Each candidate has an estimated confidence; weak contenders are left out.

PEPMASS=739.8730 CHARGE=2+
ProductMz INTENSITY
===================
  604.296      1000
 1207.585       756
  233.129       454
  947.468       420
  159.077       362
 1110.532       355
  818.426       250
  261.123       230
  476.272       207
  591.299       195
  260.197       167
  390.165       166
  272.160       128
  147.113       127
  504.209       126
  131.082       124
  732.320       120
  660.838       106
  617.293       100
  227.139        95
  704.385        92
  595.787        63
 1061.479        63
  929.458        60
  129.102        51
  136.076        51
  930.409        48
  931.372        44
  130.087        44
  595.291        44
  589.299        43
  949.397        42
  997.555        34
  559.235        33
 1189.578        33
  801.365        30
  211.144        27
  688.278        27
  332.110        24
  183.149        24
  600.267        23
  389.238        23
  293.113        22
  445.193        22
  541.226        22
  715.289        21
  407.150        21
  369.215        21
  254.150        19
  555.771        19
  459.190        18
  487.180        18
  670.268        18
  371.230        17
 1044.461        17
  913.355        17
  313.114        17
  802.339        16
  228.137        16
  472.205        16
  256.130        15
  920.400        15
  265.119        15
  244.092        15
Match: SALPYENIDSEIK
Chance of being right: 99%
Share of listed intensity explained: 90%; Bonds covered: 11 of 12; Observed mass: 1477.731 Da
Assignments:
m/z 604.296: y10++
m/z 1207.585: y10+
m/z 233.129: int(PY-CO)
m/z 947.468: y8+
m/z 159.077: b2+
m/z 1110.532: y9+
m/z 818.426: y7+
m/z 261.123: int(PY)
m/z 476.272: y4+
m/z 591.299: y5+
m/z 260.197: y2+
m/z 390.165: int(PYE)
m/z 272.160: b3+
m/z 147.113: y1+
m/z 504.209: int(PYEN)
m/z 131.082: a2+
m/z 732.320: int(PYENID)
m/z 660.838: y11++
m/z 617.293: int(PYENI)
m/z 704.385: y6+
m/z 595.787: y10-NH3++
m/z 929.458: y8-H2O+
m/z 129.102: y1-H2O+
m/z 136.076: immonium Y
m/z 130.087: y1-NH3+
m/z 595.291: y10-H2O++
m/z 1189.578: y10-H2O+
m/z 211.144: int(LP)
m/z 332.110: int(DSE)
m/z 183.149: int(LP-CO)
m/z 389.238: y3+
m/z 293.113: int(YE)
m/z 445.193: int(IDSE)
m/z 369.215: b4+
m/z 254.150: b3-H2O+
m/z 555.771: y9++
m/z 371.230: y3-H2O+
m/z 228.137: int(NI)
m/z 472.205: int(ENID)
m/z 265.119: int(YE-CO)
m/z 244.092: int(EN)

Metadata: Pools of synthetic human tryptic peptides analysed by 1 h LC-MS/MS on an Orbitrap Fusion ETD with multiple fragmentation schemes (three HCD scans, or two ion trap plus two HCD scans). The sample: run type: standard. Fragmented using HCD. The sample consists of synthetic peptides.